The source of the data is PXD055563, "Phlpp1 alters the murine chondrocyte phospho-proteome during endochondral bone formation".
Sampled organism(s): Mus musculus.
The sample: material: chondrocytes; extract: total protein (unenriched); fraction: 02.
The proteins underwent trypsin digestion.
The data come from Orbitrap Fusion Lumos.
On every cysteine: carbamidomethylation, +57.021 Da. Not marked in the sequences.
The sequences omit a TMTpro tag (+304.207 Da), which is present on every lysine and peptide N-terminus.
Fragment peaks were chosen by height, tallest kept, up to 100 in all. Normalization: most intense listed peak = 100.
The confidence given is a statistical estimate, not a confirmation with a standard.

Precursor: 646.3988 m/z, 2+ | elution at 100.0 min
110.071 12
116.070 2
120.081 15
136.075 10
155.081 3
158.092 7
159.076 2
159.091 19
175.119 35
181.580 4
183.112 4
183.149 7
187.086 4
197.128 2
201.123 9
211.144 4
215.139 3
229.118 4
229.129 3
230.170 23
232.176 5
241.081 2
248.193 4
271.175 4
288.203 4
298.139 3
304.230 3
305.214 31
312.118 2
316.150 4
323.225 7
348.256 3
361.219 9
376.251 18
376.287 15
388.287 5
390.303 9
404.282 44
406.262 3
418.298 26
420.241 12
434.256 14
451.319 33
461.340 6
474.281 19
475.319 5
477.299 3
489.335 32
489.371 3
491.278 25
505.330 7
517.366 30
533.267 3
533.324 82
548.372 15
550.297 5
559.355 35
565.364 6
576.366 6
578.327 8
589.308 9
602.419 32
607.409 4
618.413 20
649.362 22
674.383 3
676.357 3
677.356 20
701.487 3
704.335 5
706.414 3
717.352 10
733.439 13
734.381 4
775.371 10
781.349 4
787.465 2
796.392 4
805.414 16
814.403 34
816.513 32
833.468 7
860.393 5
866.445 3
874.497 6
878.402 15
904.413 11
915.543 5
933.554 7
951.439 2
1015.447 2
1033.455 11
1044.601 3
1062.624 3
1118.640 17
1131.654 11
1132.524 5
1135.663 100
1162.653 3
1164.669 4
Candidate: ISLDLSLAR (99%)
Modifications: only the fixed ones
Formula: C51[13C]7H103N13[15N]2O17
Calculated mass: 1290.7832 Da
Precursor error: -0.1 ppm
Intensity explained: 18%
Cleavages seen: 6 of 8
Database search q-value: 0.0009
Protein: Histidine--tRNA ligase, mitochondrial (Hars2, Q99KK9)
Position in protein: 318-326
Order not fixed by the main ion series: L5-S6, L7-A8
Fragment annotation:
* 175.119 = y1
* 559.355 = y5
* 674.383 = y6
* 787.465 = y7
* 874.497 = y8
* 418.298 = b1
* 505.330 = b2
* 618.413 = b3
* 733.439 = b4
* 933.554 = b6
* 158.092 = y1-17
* 229.129 = y2-17
* 271.175 = y5-18^2
* 915.543 = b6-18
* 390.303 = a1
* 305.214 = cleaved tag